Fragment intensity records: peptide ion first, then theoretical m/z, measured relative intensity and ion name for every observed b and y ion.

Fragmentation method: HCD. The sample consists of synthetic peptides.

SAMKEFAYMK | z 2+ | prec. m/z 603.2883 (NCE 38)
147.11	100	y1
159.08	18	b2
278.15	35	y2
441.22	26	y3
547.25	12	b5
659.32	19	y5
765.36	16	b7
788.36	20	y6
916.46	20	y7

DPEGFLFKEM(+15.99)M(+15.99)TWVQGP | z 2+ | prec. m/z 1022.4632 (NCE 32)
116.07	100	y1
173.09	71	y2
213.09	38	b2
301.15	65	y3
342.13	47	b3
399.15	51	b4
400.22	15	y4
546.22	93	b5
586.30	5	y5
659.30	73	b6
729.82	17	b12++
806.37	48	b7
822.86	7	b13++
934.47	9	b8
1063.51	13	b9

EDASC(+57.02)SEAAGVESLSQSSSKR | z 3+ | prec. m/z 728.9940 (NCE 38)
175.12	74	y1
245.08	61	b2
316.11	18	b3
390.25	8	y3
477.28	12	y4
564.31	37	y5
632.83	18	y12++
668.35	24	y13++
692.37	31	y6
703.87	11	y14++
779.40	100	y7
811.90	12	y16++
892.48	32	y8
979.52	83	y9
1108.56	92	y10
1207.63	12	y11
1264.65	54	y12
1335.69	29	y13

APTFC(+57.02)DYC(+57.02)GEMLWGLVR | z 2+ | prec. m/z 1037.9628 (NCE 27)
175.12	43	y1
270.14	35	b3
274.19	65	y2
444.29	93	y4
630.37	82	y5
692.27	57	b6
874.50	40	y7
953.92	34	y15++
1060.56	73	y9
1220.59	100	y10
1383.65	69	y11
1498.68	44	y12
1658.71	62	y13

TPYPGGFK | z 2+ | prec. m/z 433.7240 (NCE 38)
147.11	20	y1
199.11	14	b2
253.14	7	y5++
294.18	8	y2
351.20	12	y3
362.17	3	b3
383.20	3	y7++
408.22	23	y4
505.28	100	y5
668.34	18	y6
765.39	3	y7

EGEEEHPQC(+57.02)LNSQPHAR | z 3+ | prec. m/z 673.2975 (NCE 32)
175.12	12	y1
187.07	7	b2
240.64	23	y4++
246.16	8	y2
348.18	3	y6++
383.21	7	y3
480.27	100	y4
548.70	3	b9++
608.33	8	y5
654.32	15	y11++
662.27	10	b11++
695.36	25	y6
711.26	8	b6
809.40	24	y7
851.89	4	y14++
916.41	4	y15++
922.49	3	y8
936.37	2	b8
944.92	4	y16++
1082.52	7	y9
1096.40	3	b9
1209.48	3	b10

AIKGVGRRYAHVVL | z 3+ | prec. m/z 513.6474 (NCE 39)
132.10	6	y1
185.13	4	b2
231.17	7	y2
370.24	1	b4
419.77	2	b8++
501.30	2	b9++
536.82	6	b10++
585.35	1	y10++
605.35	100	b11++
613.86	12	y11++
654.89	16	b12++
677.91	28	y12++
682.44	1	b7
704.42	1	b13++
734.45	3	y13++
1072.64	2	b10
1209.70	1	b11

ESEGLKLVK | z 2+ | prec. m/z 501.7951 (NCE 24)
147.11	100	y1
217.08	24	b2
246.18	26	y2
329.24	15	y6++
346.12	6	b3
359.27	23	y3
393.76	22	y7++
403.15	3	b4
437.27	62	y8++
487.36	40	y4
516.23	7	b5
600.44	10	y5
644.33	3	b6
657.47	57	y6
757.41	14	b7
786.51	39	y7
856.48	31	b8
873.54	10	y8

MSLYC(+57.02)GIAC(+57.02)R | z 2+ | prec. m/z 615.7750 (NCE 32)
175.12	8	y1
219.08	22	b2
332.16	14	b3
335.15	5	y2
406.19	26	y3
576.29	64	y5
736.32	100	y6
899.39	76	y7
1012.47	36	y8
1099.50	31	y9

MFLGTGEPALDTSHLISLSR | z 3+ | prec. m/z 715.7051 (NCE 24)
175.12	3	y1
279.12	51	b2
392.20	12	b3
413.25	3	y7++
462.27	2	y4
550.27	3	b5
575.35	3	y5
705.39	76	y13++
769.91	5	y14++
798.42	48	y15++
825.49	3	y7
848.95	23	y16++
877.46	100	y17++
934.00	76	y18++
1007.53	9	y19++
1013.57	3	y9
1128.60	4	y10
1409.77	5	y13

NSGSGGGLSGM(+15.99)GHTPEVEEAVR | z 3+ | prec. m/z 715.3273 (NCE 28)
175.12	10	y1
202.08	89	b2
259.10	26	b3
345.22	7	y3
346.14	24	b4
403.16	5	b5
460.18	1	b6
464.74	12	y8++
474.27	8	y4
515.26	4	y9++
517.20	2	b7
558.23	2	b13++
583.79	4	y10++
603.31	10	y5
608.75	2	b14++
612.30	6	y11++
630.28	4	b8
685.82	4	y12++
714.33	35	y13++
757.85	70	y14++
814.39	22	y15++
831.42	4	y7
842.90	36	y16++
871.41	54	y17++
899.92	96	y18++
928.47	60	y8
943.44	56	y19++
971.95	100	y20++
1015.47	10	y21++
1029.52	19	y9
1166.58	4	y10
1223.60	5	y11